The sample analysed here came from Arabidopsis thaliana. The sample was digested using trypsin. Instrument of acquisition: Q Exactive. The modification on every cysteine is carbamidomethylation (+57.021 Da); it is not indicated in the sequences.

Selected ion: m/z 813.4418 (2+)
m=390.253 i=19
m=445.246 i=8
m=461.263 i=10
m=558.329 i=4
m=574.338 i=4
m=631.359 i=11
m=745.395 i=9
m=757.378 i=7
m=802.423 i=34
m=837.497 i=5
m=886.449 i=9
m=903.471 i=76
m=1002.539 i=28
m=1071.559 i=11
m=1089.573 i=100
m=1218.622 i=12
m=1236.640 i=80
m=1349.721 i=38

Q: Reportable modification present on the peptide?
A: The answer is no.

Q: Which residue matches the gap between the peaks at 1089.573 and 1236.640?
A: Difference 147.067, in line with phenylalanine (F) (residue mass 147.068).

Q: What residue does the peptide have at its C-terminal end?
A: Lysine [K].

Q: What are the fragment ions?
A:
574.338 y4
631.359 y5 +G
745.395 y6 +N
802.423 y7 +G
903.471 y8 +T
1002.539 y9 +V
1089.573 y10 +S
1236.640 y11 +F
1349.721 y12 +L
886.449 y8-NH3
1071.559 y10-H2O
1218.622 y11-H2O

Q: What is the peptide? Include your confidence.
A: LYLFSVTGNGLQWK 99%

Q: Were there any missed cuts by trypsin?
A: Zero missed sites.

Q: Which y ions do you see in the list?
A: y4, y5, y6, y7, y8, y9, y10, y11 and y12.

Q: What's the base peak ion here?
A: The signal at m/z 1089.573 is annotated y10: the last 10 residues (SVTGNGLQWK), charge 1+.

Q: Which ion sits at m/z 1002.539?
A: m/z 1002.539 corresponds to y9, i.e. the last 9 residues (VTGNGLQWK), charge 1+.